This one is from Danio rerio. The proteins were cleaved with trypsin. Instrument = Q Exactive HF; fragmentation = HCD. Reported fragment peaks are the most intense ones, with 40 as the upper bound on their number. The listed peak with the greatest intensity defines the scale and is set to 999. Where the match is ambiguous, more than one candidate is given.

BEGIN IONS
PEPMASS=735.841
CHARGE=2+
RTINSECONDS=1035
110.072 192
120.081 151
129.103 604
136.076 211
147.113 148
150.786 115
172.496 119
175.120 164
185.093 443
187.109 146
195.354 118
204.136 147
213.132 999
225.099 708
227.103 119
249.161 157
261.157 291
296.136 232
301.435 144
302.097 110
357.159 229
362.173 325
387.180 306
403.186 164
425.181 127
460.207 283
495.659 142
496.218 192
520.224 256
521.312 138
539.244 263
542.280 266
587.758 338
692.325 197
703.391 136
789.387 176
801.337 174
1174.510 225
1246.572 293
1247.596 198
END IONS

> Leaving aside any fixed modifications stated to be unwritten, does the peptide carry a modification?
No, none.

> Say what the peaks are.
225.099 b(2) | 129.103 y(1)-18 | 1246.572 y(10) | 539.244 y(4) | 296.136 b(3) | 136.076 immonium Y | 692.325 y(11)^2+ | 110.072 immonium H | 496.218 b(5) | 789.387 y(6) | 801.337 b(7)-18 | 147.113 y(1) | 425.181 b(4)

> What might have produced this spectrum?
  SHAEAWHIYNDK (high)

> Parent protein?
Lactase (LOC559107, F1Q8B5), residues 543 to 554 (other genes whose proteins hold it: 1).

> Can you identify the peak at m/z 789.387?
For m/z 789.387, the assignment is y(6): the last 6 residues (HIYNDK), charge 1+.

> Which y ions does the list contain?
y1, y4, y6, y10 and y11.